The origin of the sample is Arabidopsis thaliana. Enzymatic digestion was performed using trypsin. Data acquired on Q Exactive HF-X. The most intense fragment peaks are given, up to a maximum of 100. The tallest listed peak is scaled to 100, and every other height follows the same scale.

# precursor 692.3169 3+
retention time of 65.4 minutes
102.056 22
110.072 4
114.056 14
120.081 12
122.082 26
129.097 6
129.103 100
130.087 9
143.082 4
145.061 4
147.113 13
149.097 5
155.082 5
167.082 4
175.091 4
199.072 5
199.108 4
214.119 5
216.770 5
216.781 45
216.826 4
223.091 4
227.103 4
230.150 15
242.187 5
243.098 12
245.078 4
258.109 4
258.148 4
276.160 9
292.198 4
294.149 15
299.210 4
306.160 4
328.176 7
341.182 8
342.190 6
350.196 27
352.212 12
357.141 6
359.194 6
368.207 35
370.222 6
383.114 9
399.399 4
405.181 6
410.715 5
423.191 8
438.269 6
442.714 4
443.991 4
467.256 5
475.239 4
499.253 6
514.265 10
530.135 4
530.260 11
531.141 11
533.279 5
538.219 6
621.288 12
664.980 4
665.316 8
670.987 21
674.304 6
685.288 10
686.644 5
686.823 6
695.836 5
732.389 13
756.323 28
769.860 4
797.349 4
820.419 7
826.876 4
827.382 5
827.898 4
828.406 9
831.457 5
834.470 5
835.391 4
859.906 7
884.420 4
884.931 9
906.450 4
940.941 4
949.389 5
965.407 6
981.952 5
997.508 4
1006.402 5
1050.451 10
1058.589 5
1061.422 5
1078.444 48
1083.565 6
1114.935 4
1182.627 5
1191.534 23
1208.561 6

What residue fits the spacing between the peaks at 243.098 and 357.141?
Measured gap 114.043 versus residue mass 114.043: a match to asparagine (N).

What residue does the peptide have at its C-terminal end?
The residue is lysine (K).

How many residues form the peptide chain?
Length: 17 residues.

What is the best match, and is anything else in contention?
1. [Acetyl]-AENYDRASELKAFDEM[Oxidation]K (almost certain)

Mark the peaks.
147.113,y1
294.149,y2
423.191,y3
538.219,y4
685.288,y5
756.323,y6
884.420,y7
442.714,y7++
997.508,y8
499.253,y8++
859.906,y14++
114.056,b1
243.098,b2
357.141,b3
1078.444,b9
1191.534,b10
695.836,b12++
826.876,b14++
129.103,y1-H2O
130.087,y1-NH3
230.150,y2-CH4SO
359.194,y3-CH4SO
405.181,y3-H2O
621.288,y5-CH4SO
820.419,y7-CH4SO
410.715,y7-CH4SO++
467.256,y8-CH4SO++
769.860,y13-NH3++
1061.422,b9-NH3
686.823,b12-H2O++
1050.451,a9
670.987,precursor-CH4SO+++
686.644,precursor-NH3+++
102.056,imm E
120.081,imm F
827.382,b14++ isotope

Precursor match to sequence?
Calculation gives m/z 692.3177, hence an error of -1.2 ppm.

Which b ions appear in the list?
b1, b2, b3, b9, b10, b12 and b14.

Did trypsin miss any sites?
The enzyme failed to cut after R6 and K11, giving a count of 2.